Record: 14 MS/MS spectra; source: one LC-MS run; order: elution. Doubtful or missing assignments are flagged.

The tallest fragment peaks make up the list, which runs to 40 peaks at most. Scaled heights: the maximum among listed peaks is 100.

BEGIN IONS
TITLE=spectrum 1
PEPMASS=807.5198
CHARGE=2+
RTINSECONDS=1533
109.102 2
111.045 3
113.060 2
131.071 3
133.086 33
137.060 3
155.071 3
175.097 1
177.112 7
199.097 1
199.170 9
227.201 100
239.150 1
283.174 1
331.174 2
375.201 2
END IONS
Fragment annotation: no ion series assigned
Proposed peptide: unidentified

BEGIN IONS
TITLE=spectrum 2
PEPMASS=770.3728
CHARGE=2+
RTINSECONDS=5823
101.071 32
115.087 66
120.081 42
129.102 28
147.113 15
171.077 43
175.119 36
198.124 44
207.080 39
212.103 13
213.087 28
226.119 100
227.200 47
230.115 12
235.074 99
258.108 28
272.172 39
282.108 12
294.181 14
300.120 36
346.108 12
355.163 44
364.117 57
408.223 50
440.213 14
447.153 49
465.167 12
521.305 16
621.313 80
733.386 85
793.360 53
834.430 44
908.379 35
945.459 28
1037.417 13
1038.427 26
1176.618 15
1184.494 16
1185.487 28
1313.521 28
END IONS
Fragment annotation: 147.113 is y(1)+ | 294.181 is y(2)+ | 408.223 is y(3)+ | 521.305 is y(4)+ | 733.386 is y(6)+ | 834.430 is y(7)+ | 1176.618 is y(10)+ | 235.074 is b(2)+ | 364.117 is b(3)+ | 465.167 is b(4)+ | 129.102 is y(1)-H2O+ | 945.459 is y(8)-NH3+ | 171.077 is b(2)-CH4SO+ | 300.120 is b(3)-CH4SO+ | 346.108 is b(3)-H2O+ | 447.153 is b(4)-H2O+ | 207.080 is a(2)+ | 440.213 is internal PDLN | 101.071 is Imm-Q | 120.081 is Imm-F
Proposed peptide: M(+15.99)SETIQTPDLNFK
How sure: 99%
Lower-ranked matches: none found
Matched intensity: 49%
Bonds covered: 9 of 12
Taxon: Canis lupus

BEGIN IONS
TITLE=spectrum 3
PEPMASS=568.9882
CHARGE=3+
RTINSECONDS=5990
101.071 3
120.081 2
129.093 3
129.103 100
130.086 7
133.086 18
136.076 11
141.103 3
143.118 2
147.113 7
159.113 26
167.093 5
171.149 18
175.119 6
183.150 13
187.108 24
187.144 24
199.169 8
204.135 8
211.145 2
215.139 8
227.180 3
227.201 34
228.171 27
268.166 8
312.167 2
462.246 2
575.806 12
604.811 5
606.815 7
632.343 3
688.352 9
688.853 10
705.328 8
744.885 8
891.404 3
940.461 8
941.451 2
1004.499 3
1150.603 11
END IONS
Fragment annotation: no ion series assigned
Proposed peptide: no peptide assigned

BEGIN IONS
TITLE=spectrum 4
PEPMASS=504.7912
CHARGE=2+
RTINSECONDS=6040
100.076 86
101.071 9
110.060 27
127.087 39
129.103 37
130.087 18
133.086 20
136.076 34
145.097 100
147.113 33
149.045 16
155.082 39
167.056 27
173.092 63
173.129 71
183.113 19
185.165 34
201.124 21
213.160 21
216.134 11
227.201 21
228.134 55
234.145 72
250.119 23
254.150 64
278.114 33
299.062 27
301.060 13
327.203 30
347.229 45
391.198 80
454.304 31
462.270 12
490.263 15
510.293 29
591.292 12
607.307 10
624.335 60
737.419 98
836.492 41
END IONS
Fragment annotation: 147.113 is y(1)+ | 234.145 is y(2)+ | 347.229 is y(3)+ | 510.293 is y(4)+ | 624.335 is y(5)+ | 737.419 is y(6)+ | 836.492 is y(7)+ | 173.092 is b(2)+ | 129.103 is y(1)-H2O+ | 130.087 is y(1)-NH3+ | 216.134 is y(2)-H2O+ | 607.307 is y(5)-NH3+ | 155.082 is b(2)-H2O+ | 254.150 is b(3)-H2O+ | 145.097 is a(2)+ | 173.129 is internal TV-CO | 183.113 is internal TV-H2O | 185.165 is internal VL-CO | 201.124 is internal TV | 213.160 is internal VL | 228.134 is internal LN | 250.119 is internal NY-CO | 278.114 is internal NY | 327.203 is internal VLN | 391.198 is internal LNY | 490.263 is internal VLNY | 136.076 is Imm-Y
Proposed peptide: ATVLNYLSK
How sure: 99%
Lower-ranked matches: none found
Matched intensity: 77%
Bonds covered: 7 of 8
Taxon: Canis lupus

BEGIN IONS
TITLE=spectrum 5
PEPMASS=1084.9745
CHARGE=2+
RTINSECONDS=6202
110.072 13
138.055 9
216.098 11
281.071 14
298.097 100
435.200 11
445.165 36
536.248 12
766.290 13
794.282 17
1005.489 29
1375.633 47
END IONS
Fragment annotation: 435.200 is y(3)+ | 536.248 is y(4)+ | 1005.489 is y(9)+ | 1375.633 is y(13)+ | 298.097 is b(2)+ | 445.165 is b(3)+ | 794.282 is b(6)+ | 766.290 is a(6)+ | 110.072 is Imm-H
Proposed peptide: C(+57.02)HFGYEPASDGPTTLTC(+57.02)QK
How sure: 90%
Lower-ranked matches: none found
Matched intensity: 89%
Bonds covered: 6 of 18

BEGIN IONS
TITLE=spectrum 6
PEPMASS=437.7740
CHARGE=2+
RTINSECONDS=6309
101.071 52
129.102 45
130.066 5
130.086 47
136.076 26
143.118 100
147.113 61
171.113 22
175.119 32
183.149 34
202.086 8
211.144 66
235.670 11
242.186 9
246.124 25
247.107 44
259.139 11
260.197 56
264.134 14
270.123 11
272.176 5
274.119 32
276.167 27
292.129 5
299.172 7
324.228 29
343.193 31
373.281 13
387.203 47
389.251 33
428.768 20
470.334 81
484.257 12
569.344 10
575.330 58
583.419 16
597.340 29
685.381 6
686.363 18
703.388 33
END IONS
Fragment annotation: 147.113 is y(1)+ | 260.197 is y(2)+ | 373.281 is y(3)+ | 470.334 is y(4)+ | 235.670 is y(4)++ | 583.419 is y(5)+ | 292.129 is b(2)+ | 129.102 is y(1)-H2O+ | 130.086 is y(1)-NH3+ | 242.186 is y(2)-H2O+ | 274.119 is b(2)-H2O+ | 387.203 is b(3)-H2O+ | 484.257 is b(4)-H2O+ | 597.340 is b(5)-H2O+ | 101.071 is a(1)+ | 264.134 is a(2)+ | 428.768 is p-H2O++ | 183.149 is internal LP-CO | 211.144 is internal LP | 324.228 is internal LPL | 136.076 is Imm-Y
Proposed peptide: QYLPLLK
How sure: 99%
Lower-ranked matches: none found
Matched intensity: 59%
Bonds covered: 5 of 6

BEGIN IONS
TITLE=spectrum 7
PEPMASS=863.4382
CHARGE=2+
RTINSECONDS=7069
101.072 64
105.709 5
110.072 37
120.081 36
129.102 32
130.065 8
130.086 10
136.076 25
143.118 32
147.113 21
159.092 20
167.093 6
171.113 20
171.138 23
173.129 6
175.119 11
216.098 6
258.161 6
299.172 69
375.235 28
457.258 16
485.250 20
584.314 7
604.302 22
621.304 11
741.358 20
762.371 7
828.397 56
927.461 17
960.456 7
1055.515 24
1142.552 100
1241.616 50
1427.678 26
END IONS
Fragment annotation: 175.119 is y(1)+ | 1142.552 is y(11)+ | 1241.616 is y(12)+ | 621.304 is y(12)++ | 1427.678 is y(13)+ | 171.113 is b(2)+ | 299.172 is b(3)+ | 485.250 is b(4)+ | 584.314 is b(5)+ | 258.161 is y(2)-H2O+ | 143.118 is a(2)+ | 457.258 is a(4)+ | 101.072 is Imm-Q | 136.076 is Imm-Y | 159.092 is Imm-W
Proposed peptide: GLQWVTYISNGGSSTR
How sure: 50%
Lower-ranked matches: none of these - 50%

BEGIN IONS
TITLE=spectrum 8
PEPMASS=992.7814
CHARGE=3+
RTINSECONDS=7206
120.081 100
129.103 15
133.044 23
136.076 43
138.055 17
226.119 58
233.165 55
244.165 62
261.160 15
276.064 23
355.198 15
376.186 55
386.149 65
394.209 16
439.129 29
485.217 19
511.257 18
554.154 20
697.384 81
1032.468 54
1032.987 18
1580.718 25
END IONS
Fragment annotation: 244.165 is y(2)+ | 697.384 is y(6)+ | 1032.468 is y(18)++ | 261.160 is b(2)+ | 376.186 is b(3)+ | 129.103 is y(1)-H2O+ | 355.198 is y(3)-H2O+ | 233.165 is a(2)+ | 226.119 is internal PQ | 276.064 is internal C(+57.02)D | 386.149 is internal PQC(+57.02) | 439.129 is internal DYC(+57.02) | 485.217 is internal VPQC(+57.02) | 554.154 is internal DYC(+57.02)D | 120.081 is Imm-F | 133.044 is Imm-C(cam) | 136.076 is Imm-Y
Proposed peptide: LFDYC(+57.02)DVPQC(+57.02)VSTSFDC(+57.02)GKPQVEPK
How sure: 60%
Lower-ranked matches: none of these - 40%

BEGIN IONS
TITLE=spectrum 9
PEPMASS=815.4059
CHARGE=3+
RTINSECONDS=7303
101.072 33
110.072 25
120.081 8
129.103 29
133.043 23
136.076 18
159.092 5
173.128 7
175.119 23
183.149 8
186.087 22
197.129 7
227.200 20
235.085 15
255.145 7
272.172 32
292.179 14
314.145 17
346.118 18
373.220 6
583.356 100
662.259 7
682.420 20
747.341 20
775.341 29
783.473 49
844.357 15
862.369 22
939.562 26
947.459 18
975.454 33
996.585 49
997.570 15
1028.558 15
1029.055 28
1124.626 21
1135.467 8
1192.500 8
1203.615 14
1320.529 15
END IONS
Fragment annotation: 175.119 is y(1)+ | 272.172 is y(2)+ | 373.220 is y(3)+ | 583.356 is y(5)+ | 292.179 is y(5)++ | 682.420 is y(6)+ | 783.473 is y(7)+ | 939.562 is y(9)+ | 996.585 is y(10)+ | 662.259 is b(5)+ | 775.341 is b(6)+ | 862.369 is b(7)+ | 975.454 is b(8)+ | 1192.500 is b(10)+ | 255.145 is y(2)-NH3+ | 844.357 is b(7)-H2O+ | 747.341 is a(6)+ | 947.459 is a(8)+ | 186.087 is internal GQ | 197.129 is internal VP | 314.145 is internal GQQ | 346.118 is internal C(+57.02)GQ | 101.072 is Imm-Q | 133.043 is Imm-C(cam)
Proposed peptide: REEC(+57.02)SISLC(+57.02)GQQGGVTVPLTPR
How sure: 99%
Lower-ranked matches: none found
Matched intensity: 70%
Bonds covered: 13 of 21
Taxon: Canis lupus

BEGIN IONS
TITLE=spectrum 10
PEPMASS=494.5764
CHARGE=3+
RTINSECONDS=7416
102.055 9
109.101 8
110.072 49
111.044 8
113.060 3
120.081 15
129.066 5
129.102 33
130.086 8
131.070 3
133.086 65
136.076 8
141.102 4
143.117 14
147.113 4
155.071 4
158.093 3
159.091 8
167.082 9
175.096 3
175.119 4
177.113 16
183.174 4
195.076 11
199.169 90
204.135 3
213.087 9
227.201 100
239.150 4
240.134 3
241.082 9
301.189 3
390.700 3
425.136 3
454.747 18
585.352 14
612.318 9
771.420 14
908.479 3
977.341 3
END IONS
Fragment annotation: 147.113 is y(1)+ | 204.135 is y(2)+ | 301.189 is y(3)+ | 585.352 is y(5)+ | 771.420 is y(6)+ | 908.479 is y(7)+ | 454.747 is y(7)++ | 612.318 is y(10)++ | 129.102 is y(1)-H2O+ | 130.086 is y(1)-NH3+ | 241.082 is b(2)-H2O+ | 102.055 is a(1)+ | 110.072 is Imm-H | 159.091 is Imm-W
Proposed peptide: EEDSIHWQRPGK
How sure: 99%
Lower-ranked matches: none found
Matched intensity: 31%
Bonds covered: 7 of 11

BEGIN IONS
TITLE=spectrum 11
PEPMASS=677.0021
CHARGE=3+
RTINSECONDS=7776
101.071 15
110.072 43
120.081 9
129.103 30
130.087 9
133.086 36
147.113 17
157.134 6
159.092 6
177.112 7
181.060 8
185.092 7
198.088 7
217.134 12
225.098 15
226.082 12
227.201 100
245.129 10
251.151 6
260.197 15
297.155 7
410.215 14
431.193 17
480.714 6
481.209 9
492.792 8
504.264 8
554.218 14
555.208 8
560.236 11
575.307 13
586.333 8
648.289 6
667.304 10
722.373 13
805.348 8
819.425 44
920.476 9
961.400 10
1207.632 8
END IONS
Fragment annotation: 147.113 is y(1)+ | 260.197 is y(2)+ | 504.264 is y(4)+ | 575.307 is y(5)+ | 722.373 is y(6)+ | 819.425 is y(7)+ | 410.215 is y(7)++ | 920.476 is y(8)+ | 1207.632 is y(11)+ | 129.103 is y(1)-H2O+ | 130.087 is y(1)-NH3+ | 225.098 is b(2)-H2O+ | 226.082 is b(2)-NH3+ | 554.218 is b(5)-H2O+ | 555.208 is b(5)-NH3+ | 667.304 is b(6)-H2O+ | 805.348 is b(7)-NH3+ | 101.071 is a(1)+ | 217.134 is internal PF-CO | 245.129 is internal PF | 251.151 is internal LH | 431.193 is internal PFAD | 560.236 is internal PFADE | 110.072 is Imm-H | 120.081 is Imm-F
Proposed peptide: QNVDDLHSSLTPFADELK
How sure: 90%
Lower-ranked matches: none found
Matched intensity: 61%
Bonds covered: 8 of 17
Taxon: Canis lupus

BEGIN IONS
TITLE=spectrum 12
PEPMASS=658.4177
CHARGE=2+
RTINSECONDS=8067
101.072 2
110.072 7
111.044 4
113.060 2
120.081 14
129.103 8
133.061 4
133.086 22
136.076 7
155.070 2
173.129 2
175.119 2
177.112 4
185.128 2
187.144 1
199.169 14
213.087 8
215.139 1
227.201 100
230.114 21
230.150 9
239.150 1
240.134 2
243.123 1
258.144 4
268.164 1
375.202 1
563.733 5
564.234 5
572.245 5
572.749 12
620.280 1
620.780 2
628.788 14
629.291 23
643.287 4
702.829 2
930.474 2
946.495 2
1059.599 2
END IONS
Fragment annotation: no ion series assigned
Proposed peptide: unassigned

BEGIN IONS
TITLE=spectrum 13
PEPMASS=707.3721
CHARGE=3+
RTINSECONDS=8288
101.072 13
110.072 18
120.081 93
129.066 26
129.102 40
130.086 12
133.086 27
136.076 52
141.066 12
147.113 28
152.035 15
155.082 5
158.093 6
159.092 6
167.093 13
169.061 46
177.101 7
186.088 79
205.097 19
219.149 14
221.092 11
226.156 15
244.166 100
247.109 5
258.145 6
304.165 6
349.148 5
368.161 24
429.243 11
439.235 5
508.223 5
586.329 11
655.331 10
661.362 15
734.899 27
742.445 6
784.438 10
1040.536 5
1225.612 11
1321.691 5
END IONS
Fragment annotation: no ion series assigned
Proposed peptide: not identified

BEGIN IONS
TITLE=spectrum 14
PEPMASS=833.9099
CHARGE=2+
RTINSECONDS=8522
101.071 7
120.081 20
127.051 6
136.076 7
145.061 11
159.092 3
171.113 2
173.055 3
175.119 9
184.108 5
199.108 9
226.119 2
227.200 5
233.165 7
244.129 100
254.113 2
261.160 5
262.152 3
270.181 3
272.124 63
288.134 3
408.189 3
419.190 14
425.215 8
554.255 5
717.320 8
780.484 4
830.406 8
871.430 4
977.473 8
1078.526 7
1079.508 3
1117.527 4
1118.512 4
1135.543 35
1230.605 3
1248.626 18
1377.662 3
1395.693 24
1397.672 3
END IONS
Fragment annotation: no ion series assigned
Proposed peptide: no confident match

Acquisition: The material is from Canis lupus familiaris. Serum from healthy and Leishmania-infected dogs was pooled and processed by enrichment and fractionation to build a DDA spectral library for later SWATH-MS. Pooled serum digested with trypsin, optionally ProteoMiner-enriched or SCX-fractionated (100, 200, 400 mM NH4HCO3); iRT peptides added; nanoLC 120 min gradient, Q Exactive Plus DDA Top10. The sample: material: serum; extract: SCX elution 100 mM NH4HCO3. Proteins were cut into peptides with trypsin.